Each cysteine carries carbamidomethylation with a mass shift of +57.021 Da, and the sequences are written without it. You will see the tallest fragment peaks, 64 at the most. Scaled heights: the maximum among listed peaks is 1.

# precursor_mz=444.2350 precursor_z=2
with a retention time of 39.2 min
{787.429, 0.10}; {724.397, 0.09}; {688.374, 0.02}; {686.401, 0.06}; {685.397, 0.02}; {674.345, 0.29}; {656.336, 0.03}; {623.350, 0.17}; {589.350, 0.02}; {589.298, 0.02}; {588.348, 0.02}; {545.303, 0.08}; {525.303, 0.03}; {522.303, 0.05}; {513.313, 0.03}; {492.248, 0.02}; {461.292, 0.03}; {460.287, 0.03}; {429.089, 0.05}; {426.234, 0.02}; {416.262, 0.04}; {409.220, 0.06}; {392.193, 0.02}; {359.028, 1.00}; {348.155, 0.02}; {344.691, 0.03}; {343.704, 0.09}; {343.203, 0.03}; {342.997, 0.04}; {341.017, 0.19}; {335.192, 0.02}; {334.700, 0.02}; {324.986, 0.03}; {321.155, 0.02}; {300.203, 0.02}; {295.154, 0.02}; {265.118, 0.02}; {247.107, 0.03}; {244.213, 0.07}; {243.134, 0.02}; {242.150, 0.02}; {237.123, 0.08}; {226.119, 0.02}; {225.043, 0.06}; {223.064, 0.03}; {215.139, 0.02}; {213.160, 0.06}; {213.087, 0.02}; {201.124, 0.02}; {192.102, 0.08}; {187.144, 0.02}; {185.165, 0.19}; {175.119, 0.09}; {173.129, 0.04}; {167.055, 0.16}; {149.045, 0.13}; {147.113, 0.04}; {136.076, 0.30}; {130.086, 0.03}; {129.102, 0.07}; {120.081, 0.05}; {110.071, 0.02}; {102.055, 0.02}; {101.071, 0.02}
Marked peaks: 175.12: y1, 409.22: y3, 522.30: y4, 623.35: y5, 724.40: y6, 265.12: b2, 321.16: y2-NH3, 392.19: y3-NH3, 247.11: b2-H2O, 348.16: b3-H2O, 237.12: a2, 136.08: imm Y
Best candidate: YTTLAYR
Confidence in the match: 0.99
Other candidates: none close
Modifications: none
Chemical formula: C41H62N10O12
Protein: non-specific serine/threonine protein kinase (EHI_127410, C4LX12)
Organism: Entamoeba histolytica
Observed mass: 886.455 Da
Likely co-fragmented peptide: LSPQTALR/2 at m/z 443.26, with 201.12: b2, 426.23: b4, 460.29: y4, 588.35: y5, 685.40: y6

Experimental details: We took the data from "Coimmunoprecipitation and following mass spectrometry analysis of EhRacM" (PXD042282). Organism: Entamoeba histolytica HM-1:IMSS. Conditions of this sample: strain: HM-1:IMSS; material: trophozoites; genotype: HA-EhRacM overexpression; treatment: DSP crosslinking; medium: BIS medium; extract: anti-HA co-immunoprecipitation eluate. Peptides were produced with trypsin as the protease. Acquired on Orbitrap Fusion Lumos.